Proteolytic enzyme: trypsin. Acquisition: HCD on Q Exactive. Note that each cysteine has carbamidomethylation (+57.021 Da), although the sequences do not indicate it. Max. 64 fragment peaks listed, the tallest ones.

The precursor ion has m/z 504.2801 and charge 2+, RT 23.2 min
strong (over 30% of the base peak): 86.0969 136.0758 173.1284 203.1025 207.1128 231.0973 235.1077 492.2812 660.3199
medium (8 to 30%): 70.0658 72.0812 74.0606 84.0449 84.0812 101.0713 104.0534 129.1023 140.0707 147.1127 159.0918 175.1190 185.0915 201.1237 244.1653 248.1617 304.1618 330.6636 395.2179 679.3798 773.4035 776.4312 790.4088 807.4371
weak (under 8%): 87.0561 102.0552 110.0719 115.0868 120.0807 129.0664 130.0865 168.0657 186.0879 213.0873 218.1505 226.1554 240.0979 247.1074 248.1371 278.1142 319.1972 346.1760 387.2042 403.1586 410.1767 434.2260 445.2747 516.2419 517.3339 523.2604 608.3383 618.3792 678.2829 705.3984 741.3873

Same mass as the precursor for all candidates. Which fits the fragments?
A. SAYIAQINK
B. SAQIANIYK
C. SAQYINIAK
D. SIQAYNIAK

D = SIQAYNIAK. Count the b and y ions that match: 1 for A, 2 for B, 4 for C and 8 for D.

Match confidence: secure, 99%
Matched peaks: 84.0449 (Imm-Q-NH3), 84.0812 (Imm-K-NH3), 86.0969 (Imm-L/I), 87.0561 (Imm-N), 101.0713 (Imm-Q), 129.1023 (y1-H2O), 130.0865 (y1-NH3), 136.0758 (Imm-Y), 147.1127 (y1), 173.1284 (a2), 201.1237 (b2), 218.1505 (y2), 445.2747 (y4), 608.3383 (y5), 679.3798 (y6), 790.4088 (b7), 807.4371 (y7)
Another precursor seems to contribute: YALPEDATK/2 at m/z 504.25, with 235.1077 (b2), 248.1617 (y2), 319.1972 (y3), 434.2260 (y4), 660.3199 (y6), 773.4035 (y7)